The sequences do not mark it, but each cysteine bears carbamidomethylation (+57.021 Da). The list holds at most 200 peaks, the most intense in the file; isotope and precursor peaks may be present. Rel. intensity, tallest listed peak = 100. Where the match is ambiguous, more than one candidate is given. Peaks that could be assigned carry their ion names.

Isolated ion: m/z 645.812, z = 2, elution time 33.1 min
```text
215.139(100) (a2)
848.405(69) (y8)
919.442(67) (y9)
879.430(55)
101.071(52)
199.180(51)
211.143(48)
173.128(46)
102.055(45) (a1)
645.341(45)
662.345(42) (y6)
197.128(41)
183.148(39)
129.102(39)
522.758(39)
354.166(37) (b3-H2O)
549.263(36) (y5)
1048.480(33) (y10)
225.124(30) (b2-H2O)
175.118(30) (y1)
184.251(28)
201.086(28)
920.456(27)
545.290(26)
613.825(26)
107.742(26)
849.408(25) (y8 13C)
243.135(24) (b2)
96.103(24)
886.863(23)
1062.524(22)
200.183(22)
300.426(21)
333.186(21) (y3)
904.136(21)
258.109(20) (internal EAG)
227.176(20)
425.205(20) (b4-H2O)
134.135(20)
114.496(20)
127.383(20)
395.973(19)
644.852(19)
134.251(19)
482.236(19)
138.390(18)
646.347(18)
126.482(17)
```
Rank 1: ELEAGEITDASR [99%]
Elemental formula: C52H87N15O23 | Monoisotopic mass: 1289.6099 Da | Bonds covered: 7 of 11 | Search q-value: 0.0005 | Precursor neutral mass: 1289.609 Da | Residues whose order the peaks leave open: E1-L2, G5-E6, T8-D9, A10-S11

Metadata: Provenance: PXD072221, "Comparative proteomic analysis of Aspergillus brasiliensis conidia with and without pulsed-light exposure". The sample analysed here came from Aspergillus brasiliensis CBS 101740. Experimental condition: strain: CBS 101740; material: conidia; treatment: pulsed light; dose: 1.24 J/cm2. Proteins were subjected to digestion with trypsin. These spectra were measured on Q Exactive HF.